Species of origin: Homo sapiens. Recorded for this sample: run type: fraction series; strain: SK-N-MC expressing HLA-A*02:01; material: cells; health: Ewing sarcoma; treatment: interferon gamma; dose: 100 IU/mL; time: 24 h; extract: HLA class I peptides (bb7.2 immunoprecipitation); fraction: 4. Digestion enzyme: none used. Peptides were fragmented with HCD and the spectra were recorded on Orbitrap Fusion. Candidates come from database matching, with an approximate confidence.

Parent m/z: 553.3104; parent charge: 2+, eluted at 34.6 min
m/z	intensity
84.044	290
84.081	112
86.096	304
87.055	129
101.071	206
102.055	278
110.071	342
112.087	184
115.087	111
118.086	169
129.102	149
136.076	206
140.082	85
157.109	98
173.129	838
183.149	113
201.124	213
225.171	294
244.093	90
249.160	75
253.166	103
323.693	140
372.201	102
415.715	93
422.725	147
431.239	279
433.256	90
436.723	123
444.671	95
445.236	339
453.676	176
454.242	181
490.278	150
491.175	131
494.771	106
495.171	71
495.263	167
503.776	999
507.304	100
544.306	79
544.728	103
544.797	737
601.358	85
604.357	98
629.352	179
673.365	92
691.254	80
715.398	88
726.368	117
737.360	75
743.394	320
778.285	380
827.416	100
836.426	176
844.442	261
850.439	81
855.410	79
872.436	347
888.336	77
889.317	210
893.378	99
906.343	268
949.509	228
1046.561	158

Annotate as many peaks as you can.
| m/z | ion |
|---|---|
| 84.044 | E-H2O immonium |
| 86.096 | L/I immonium |
| 87.055 | N immonium |
| 102.055 | E immonium |
| 112.087 | R-NH3 immonium |
| 118.086 | y1 |
| 136.076 | Y immonium |
| 253.166 | b2-NH3 |
| 323.693 | b5^2+ |
| 372.201 | b6-NH3^2+ |
| 433.256 | b3 |
| 436.723 | b7-NH3^2+ |
| 445.236 | b7^2+ |
| 490.278 | b4 |
| 494.771 | b8^2+ |
| 544.306 | precursor-H2O^2+ |
| 544.797 | precursor-NH3^2+ |
| 629.352 | b5-NH3 |
| 673.365 | y6 |
| 743.394 | b6-NH3 |
| 836.426 | y7 |
| 872.436 | b7-NH3 |
| 949.509 | y8 |

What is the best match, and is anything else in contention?
RLYGRNEVV
Reliability: 99%

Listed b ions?
b3, b4, b5, b7 and b8.